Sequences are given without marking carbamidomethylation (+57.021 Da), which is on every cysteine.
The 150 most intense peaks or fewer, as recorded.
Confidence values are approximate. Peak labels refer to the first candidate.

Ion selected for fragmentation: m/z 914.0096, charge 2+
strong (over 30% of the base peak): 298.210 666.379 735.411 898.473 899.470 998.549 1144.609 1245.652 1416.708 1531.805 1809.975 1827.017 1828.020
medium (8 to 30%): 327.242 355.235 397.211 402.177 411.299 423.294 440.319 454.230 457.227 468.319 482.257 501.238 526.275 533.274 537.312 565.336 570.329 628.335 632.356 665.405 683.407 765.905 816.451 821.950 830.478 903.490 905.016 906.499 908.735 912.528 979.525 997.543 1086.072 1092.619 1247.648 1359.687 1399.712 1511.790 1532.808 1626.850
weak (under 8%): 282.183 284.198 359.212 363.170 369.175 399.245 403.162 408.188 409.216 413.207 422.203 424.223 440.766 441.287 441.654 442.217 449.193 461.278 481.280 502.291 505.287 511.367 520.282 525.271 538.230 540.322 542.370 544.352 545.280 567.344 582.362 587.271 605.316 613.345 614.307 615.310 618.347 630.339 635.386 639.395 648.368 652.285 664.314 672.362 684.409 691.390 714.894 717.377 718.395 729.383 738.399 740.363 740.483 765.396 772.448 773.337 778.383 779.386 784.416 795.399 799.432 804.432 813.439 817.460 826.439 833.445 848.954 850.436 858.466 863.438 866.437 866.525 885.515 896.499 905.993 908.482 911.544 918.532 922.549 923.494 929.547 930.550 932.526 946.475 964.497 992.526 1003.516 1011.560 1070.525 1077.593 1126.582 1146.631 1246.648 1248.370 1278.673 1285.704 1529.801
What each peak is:
- 397.211: y3
- 454.230: y4
- 525.271: y5
- 735.411: y7
- 898.473: y8
- 997.543: y9
- 1144.609: y10
- 1245.652: y11
- 1359.687: y12
- 1416.708: y13
- 1529.801: y14
- 765.396: y14^2+
- 821.950: y15^2+
- 298.210: b3
- 411.299: b4
- 468.319: b5
- 582.362: b6
- 683.407: b7
- 830.478: b8
- 929.547: b9
- 1092.619: b10
- 979.525: y9-H2O
- 1126.582: y10-H2O
- 1399.712: y13-NH3
- 1511.790: y14-H2O
- 848.954: y16-NH3^2+
- 565.336: b6-NH3
- 665.405: b7-H2O
- 666.379: b7-NH3
- 813.439: b8-NH3
- 911.544: b9-H2O
- 1285.704: b12-NH3
- 905.016: precursor-H2O^2+
- 1827.017: precursor
- 282.183: internal PIA
- 284.198: internal IIG
- 355.235: internal AIIG
- 363.170: internal NTF
- 684.409: b7 isotope
- 899.470: y8 isotope
- 930.550: b9 isotope
- 1246.648: y11 isotope
- 1828.020: precursor isotope
Sequence: LAIIGNTFVYPIAGYSK
Confidence: almost certain, 99%
Mods: none
Chemical formula: C88H135N19O23
Mass error: +3.7 ppm
Matched intensity: 54%
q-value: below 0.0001
Source protein: Lipoprotein (SAMN05444388_11834, A0A1M5VLB3)
Protein's organism: Flavobacterium johnsoniae
Observed mass: 1826.005 Da

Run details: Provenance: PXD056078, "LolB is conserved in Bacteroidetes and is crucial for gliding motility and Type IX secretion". The sample was taken from Flavobacterium johnsoniae. Protease: trypsin. Analysis was carried out on timsTOF Pro.